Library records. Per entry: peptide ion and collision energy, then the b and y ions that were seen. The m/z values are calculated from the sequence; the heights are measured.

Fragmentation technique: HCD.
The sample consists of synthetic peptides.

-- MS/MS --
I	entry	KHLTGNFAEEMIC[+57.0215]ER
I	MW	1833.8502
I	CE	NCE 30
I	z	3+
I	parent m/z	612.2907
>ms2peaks
175.119 (25) (y1)
232.600 (3) (y3²⁺)
266.161 (9) (b2)
289.142 (8) (y4²⁺)
304.162 (13) (y2)
326.182 (5) (b6²⁺)
354.662 (3) (y5²⁺)
379.245 (13) (b3)
399.716 (16) (b7²⁺)
435.235 (21) (b8²⁺)
464.192 (97) (y3)
480.293 (3) (b4)
499.756 (25) (b9²⁺)
564.278 (26) (b10²⁺)
577.276 (100) (y4)
651.357 (27) (b6)
708.317 (94) (y5)
798.426 (25) (b7)
837.359 (90) (y6)
869.463 (30) (b8)
966.402 (94) (y7)
998.505 (21) (b9)
1037.439 (19) (y8)
1127.548 (22) (b10)
1258.589 (4) (b11)

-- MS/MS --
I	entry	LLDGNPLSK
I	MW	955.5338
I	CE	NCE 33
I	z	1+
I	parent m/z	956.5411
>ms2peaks
227.175 (8) (b2)
234.145 (26) (y2)
342.202 (4) (b3)
347.229 (6) (y3)
444.282 (100) (y4)
513.267 (14) (b5)
558.325 (7) (y5)
610.320 (10) (b6)
615.346 (22) (y6)
730.373 (10) (y7)
843.457 (4) (y8)

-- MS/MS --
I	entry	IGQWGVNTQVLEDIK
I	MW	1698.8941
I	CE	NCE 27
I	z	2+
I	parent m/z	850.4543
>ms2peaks
147.113 (10) (y1)
171.113 (5) (b2)
260.197 (19) (y2)
299.171 (56) (b3)
375.224 (16) (y3)
485.251 (17) (b4)
504.266 (18) (y4)
542.272 (11) (b5)
617.350 (27) (y5)
641.341 (11) (b6)
701.372 (18) (y12²⁺)
716.419 (15) (y6)
755.383 (3) (b7)
765.402 (5) (y13²⁺)
793.912 (5) (y14²⁺)
844.477 (12) (y7)
856.431 (2) (b8)
945.525 (26) (y8)
984.490 (3) (b9)
1059.568 (76) (y9)
1083.558 (5) (b10)
1158.636 (24) (y10)
1196.642 (2) (b11)
1215.658 (100) (y11)
1325.685 (1) (b12)
1401.737 (49) (y12)
1440.712 (4) (b13)
1553.796 (1) (b14)

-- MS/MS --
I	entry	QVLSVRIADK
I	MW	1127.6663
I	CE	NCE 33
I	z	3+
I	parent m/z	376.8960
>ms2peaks
147.113 (100) (y1)
228.134 (3) (b2)
262.140 (20) (y2)
301.685 (3) (y5²⁺)
351.219 (9) (y6²⁺)
394.735 (81) (y7²⁺)
446.261 (9) (y4)
451.277 (43) (y8²⁺)
491.788 (13) (b9²⁺)
602.362 (12) (y5)
701.430 (17) (y6)
788.462 (56) (y7)
901.547 (5) (y8)

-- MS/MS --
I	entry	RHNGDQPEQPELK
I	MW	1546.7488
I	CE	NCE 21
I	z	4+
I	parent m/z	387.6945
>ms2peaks
147.113 (4) (y1)
243.650 (16) (y4²⁺)
260.197 (12) (y2)
290.633 (6) (b5²⁺)
294.167 (3) (b2)
312.142 (7) (b8³⁺)
354.662 (100) (b6²⁺)
389.239 (3) (y3)
403.189 (12) (b7²⁺)
408.210 (1) (b3)
420.727 (1) (y7²⁺)
465.232 (1) (b4)
467.710 (36) (b8²⁺)
486.292 (72) (y4)
531.739 (5) (b9²⁺)
580.259 (11) (b5)
580.266 (11) (b10²⁺)
614.351 (14) (y5)
708.317 (26) (b6)
743.393 (1) (y6)
934.413 (1) (b8)

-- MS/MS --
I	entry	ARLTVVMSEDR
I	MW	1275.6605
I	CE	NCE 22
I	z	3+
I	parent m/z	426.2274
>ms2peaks
175.119 (7) (y1)
221.642 (1) (b4²⁺)
253.614 (6) (y4²⁺)
271.176 (1) (b5²⁺)
290.146 (9) (y2)
319.134 (16) (y5²⁺)
320.711 (5) (b6²⁺)
341.230 (1) (b3)
368.668 (5) (y6²⁺)
386.231 (2) (b7²⁺)
419.188 (14) (y3)
442.277 (11) (b4)
506.221 (92) (y4)
525.268 (1) (y9²⁺)
541.346 (100) (b5)
637.261 (85) (y5)
640.414 (66) (b6)
736.329 (9) (y6)
771.455 (6) (b7)

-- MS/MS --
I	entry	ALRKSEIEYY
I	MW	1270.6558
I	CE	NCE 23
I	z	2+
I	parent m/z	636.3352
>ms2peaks
182.081 (9) (y1)
185.128 (1) (b2)
341.230 (2) (b3)
343.203 (1) (b6²⁺)
345.145 (31) (y2)
399.745 (3) (b7²⁺)
464.267 (20) (b8²⁺)
469.325 (2) (b4)
474.187 (3) (y3)
545.798 (100) (b9²⁺)
556.357 (1) (b5)
587.271 (1) (y4)
685.399 (6) (b6)
798.483 (15) (b7)
927.526 (36) (b8)
931.441 (1) (y7)
1087.542 (1) (y8)
1090.589 (4) (b9)

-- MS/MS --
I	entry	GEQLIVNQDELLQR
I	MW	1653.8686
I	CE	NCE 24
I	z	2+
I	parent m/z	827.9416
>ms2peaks
175.119 (14) (y1)
187.071 (9) (b2)
303.178 (25) (y2)
315.130 (77) (b3)
416.262 (25) (y3)
428.214 (100) (b4)
508.262 (1) (y8²⁺)
529.346 (14) (y4)
541.298 (71) (b5)
557.796 (2) (y9²⁺)
614.338 (3) (y10²⁺)
640.366 (35) (b6)
658.388 (8) (y5)
670.880 (5) (y11²⁺)
734.910 (12) (y12²⁺)
754.409 (4) (b7)
773.415 (17) (y6)
799.431 (1) (y13²⁺)
882.468 (4) (b8)
901.474 (16) (y7)
997.495 (2) (b9)
1015.517 (72) (y8)
1114.585 (96) (y9)
1126.537 (3) (b10)
1227.669 (35) (y10)
1239.622 (3) (b11)
1340.753 (9) (y11)
1352.706 (3) (b12)
1468.812 (1) (y12)
1480.764 (2) (b13)

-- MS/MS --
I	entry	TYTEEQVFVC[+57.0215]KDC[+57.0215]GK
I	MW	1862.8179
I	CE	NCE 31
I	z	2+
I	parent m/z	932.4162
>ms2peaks
147.113 (6) (y1)
204.134 (12) (y2)
265.118 (44) (b2)
364.165 (37) (y3)
366.166 (18) (b3)
479.192 (26) (y4)
495.209 (10) (b4)
556.765 (2) (y9²⁺)
607.287 (23) (y5)
620.794 (4) (y10²⁺)
624.251 (13) (b5)
685.316 (9) (y11²⁺)
749.837 (8) (y12²⁺)
750.837 (4) (b12²⁺)
752.310 (12) (b6)
767.317 (71) (y6)
800.361 (35) (y13²⁺)
851.378 (14) (b7)
866.386 (43) (y7)
881.892 (7) (y14²⁺)
998.447 (5) (b8)
1013.454 (100) (y8)
1097.515 (4) (b9)
1112.523 (42) (y9)
1240.581 (20) (y10)
1369.624 (18) (y11)
1498.667 (9) (y12)
1500.667 (7) (b12)
1599.714 (13) (y13)

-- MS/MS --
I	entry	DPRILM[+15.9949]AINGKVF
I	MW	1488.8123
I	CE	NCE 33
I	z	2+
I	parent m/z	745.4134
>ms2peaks
166.086 (22) (y1)
265.155 (19) (y2)
339.203 (3) (y6²⁺)
369.188 (8) (b3)
371.699 (18) (b6²⁺)
393.250 (7) (y3)
407.218 (9) (b7²⁺)
450.271 (11) (y4)
463.760 (3) (b8²⁺)
482.272 (3) (b4)
549.292 (4) (b10²⁺)
595.356 (5) (b5)
613.340 (4) (b11²⁺)
662.874 (16) (b12²⁺)
677.398 (2) (y6)
687.900 (100) (y12²⁺)
742.392 (10) (b6)
813.429 (17) (b7)
895.471 (2) (y8)
926.513 (25) (b8)
1040.556 (11) (b9)
1097.577 (11) (b10)
1225.672 (3) (b11)

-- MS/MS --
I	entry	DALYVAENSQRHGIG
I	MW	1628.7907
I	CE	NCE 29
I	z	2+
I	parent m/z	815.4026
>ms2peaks
187.071 (25) (b2)
300.155 (100) (b3)
383.204 (12) (y4)
463.219 (53) (b4)
499.244 (2) (y9²⁺)
534.763 (13) (y10²⁺)
539.305 (11) (y5)
562.287 (18) (b5)
584.297 (22) (y11²⁺)
624.304 (2) (b11²⁺)
633.324 (5) (b6)
665.829 (44) (y12²⁺)
667.363 (6) (y6)
692.834 (14) (b12²⁺)
721.345 (47) (b13²⁺)
722.371 (20) (y13²⁺)
754.395 (13) (y7)
757.889 (12) (y14²⁺)
762.367 (3) (b7)
777.887 (29) (b14²⁺)
868.438 (26) (y8)
997.481 (31) (y9)
1068.518 (92) (y10)
1167.587 (46) (y11)
1247.601 (9) (b11)
1330.650 (21) (y12)

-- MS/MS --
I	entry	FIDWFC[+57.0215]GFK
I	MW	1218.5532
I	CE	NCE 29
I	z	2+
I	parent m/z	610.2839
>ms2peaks
147.113 (2) (y1)
261.160 (15) (b2)
294.181 (1) (y2)
351.203 (6) (y3)
376.187 (11) (b3)
422.694 (1) (y6²⁺)
511.233 (10) (y4)
536.750 (1) (y8²⁺)
562.266 (1) (b4)
658.302 (17) (y5)
709.334 (1) (b5)
844.381 (19) (y6)
869.365 (1) (b6)
959.408 (100) (y7)
1072.492 (8) (y8)

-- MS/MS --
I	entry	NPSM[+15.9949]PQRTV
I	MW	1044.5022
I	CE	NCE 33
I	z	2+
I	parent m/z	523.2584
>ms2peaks
212.103 (13) (b2)
219.134 (3) (y2)
299.135 (2) (b3)
300.677 (9) (y5²⁺)
374.195 (4) (y6²⁺)
375.235 (8) (y3)
466.237 (24) (y8²⁺)
503.294 (3) (y4)
600.346 (100) (y5)
747.382 (24) (y6)
834.414 (22) (y7)
931.467 (2) (y8)